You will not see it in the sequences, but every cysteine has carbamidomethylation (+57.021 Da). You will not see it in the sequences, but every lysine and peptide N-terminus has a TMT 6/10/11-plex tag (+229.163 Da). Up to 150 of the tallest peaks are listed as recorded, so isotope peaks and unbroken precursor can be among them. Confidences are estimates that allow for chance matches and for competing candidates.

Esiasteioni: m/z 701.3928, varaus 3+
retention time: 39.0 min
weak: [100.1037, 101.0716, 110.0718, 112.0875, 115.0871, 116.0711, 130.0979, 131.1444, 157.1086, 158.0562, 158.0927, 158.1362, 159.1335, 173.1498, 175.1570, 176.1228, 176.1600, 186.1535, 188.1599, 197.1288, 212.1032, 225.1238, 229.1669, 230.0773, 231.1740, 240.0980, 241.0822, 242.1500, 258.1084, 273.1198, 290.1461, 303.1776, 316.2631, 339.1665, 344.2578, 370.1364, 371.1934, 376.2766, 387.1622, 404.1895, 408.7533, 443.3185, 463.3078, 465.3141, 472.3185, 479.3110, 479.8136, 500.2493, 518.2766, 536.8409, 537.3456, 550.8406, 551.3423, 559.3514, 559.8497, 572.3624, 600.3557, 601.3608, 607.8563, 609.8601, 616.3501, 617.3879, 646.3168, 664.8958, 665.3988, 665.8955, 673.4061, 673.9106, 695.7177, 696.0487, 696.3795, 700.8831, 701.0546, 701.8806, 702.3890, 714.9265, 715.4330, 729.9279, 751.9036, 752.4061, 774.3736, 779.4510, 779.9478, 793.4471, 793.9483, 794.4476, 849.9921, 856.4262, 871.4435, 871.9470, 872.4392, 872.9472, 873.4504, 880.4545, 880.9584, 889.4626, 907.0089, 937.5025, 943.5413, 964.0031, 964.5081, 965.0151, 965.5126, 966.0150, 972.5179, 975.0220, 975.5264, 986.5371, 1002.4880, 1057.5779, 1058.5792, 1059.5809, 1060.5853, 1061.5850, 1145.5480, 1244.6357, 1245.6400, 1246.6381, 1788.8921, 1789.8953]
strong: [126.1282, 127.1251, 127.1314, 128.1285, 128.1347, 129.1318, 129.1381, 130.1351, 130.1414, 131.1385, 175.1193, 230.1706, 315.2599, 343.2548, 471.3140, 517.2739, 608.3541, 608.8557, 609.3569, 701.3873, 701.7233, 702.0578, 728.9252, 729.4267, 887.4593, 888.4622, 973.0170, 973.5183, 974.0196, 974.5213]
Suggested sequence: LQEKE(me)DLQELNDR, probability 90%
Modified residues: methylation on E5
Molecular formula: C84[13C]8H154N22[15N]2O31
Monoisotopic mass: 2101.1421 Da
Intensity explained: 79%
Cleavages seen: 12 of 12
From protein: Prelamin-A/C (Lmna, P48678)
Residues: 29-41
Protein's organism: Mus musculus
Neutral mass: 2101.157 Da
Order not fixed by the main ion series: none
Peak assignments:
immonium Q: 101.07
immonium R-NH3: 112.09
reporter: 126.13
reporter: 127.13
reporter: 127.13
reporter: 128.13
reporter: 128.13
reporter: 129.13
reporter: 129.14
reporter: 130.14
reporter: 130.14
reporter: 131.14
reporter: 131.14
y1-H2O: 157.11
y1-NH3: 158.09
y1: 175.12
y1 13C: 176.12
internal ND: 230.08
tag ion: 230.17
tag ion 13C: 231.17
internal QE-H2O: 240.10
internal LQ: 242.15
internal QE: 258.11
y2-NH3: 273.12
y2: 290.15
a1: 315.26
a1 13C: 316.26
b1: 343.25
b1 13C: 344.26
internal LQE: 371.19
y3-NH3: 387.16
y3: 404.19
a2: 443.32
b2: 471.31
b2 13C: 472.32
b4^2: 479.31
b4^2 13C: 479.81
y4-NH3: 500.25
y4: 517.27
y4 13C: 518.28
b5^2: 550.84
b5^2 13C: 551.34
a3: 572.36
b3: 600.36
b3 13C: 601.36
b6^2: 608.35
b6^2 13C: 608.86
b6^2 13C2: 609.36
b6^2 13C3: 609.86
internal KE(me)D: 616.35
y5: 646.32
b7^2: 664.90
b7^2 13C: 665.40
b7^2 13C2: 665.90
precursor-NH3^3: 695.72
precursor-NH3^3 13C: 696.05
precursor-NH3^3 13C2: 696.38
precursor^3: 701.39
precursor^3 13C: 701.72
precursor^3 13C2: 702.06
precursor^3 13C3: 702.39
b8^2: 728.93
b8^2 13C: 729.43
b8^2 13C2: 729.93
y10^2: 751.90
y10^2 13C: 752.41
y6: 774.37
b9^2: 793.45
b9^2 13C: 793.95
b9^2 13C2: 794.45
b10^2: 849.99
y12-H2O^2: 871.44
y12-NH3^2: 871.95
y12^2: 880.45
y12^2 13C: 880.96
y7: 887.46
y7 13C: 888.46
y7 13C2: 889.46
b11^2: 907.01
y8: 1002.49
y9: 1145.55

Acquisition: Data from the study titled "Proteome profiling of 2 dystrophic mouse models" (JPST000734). Sample species: Mus musculus. Sample details: strain: C57BL/6 background; material: tibialis anterior muscle; health: mixed: healthy and Duchenne muscular dystrophy models; time: 80 weeks of age; multiplexed genotypes: wild type, mdx, mdx52 (3 mice each); fraction: IEF fraction 40. The protease here was trypsin. Acquired on Q Exactive with HCD.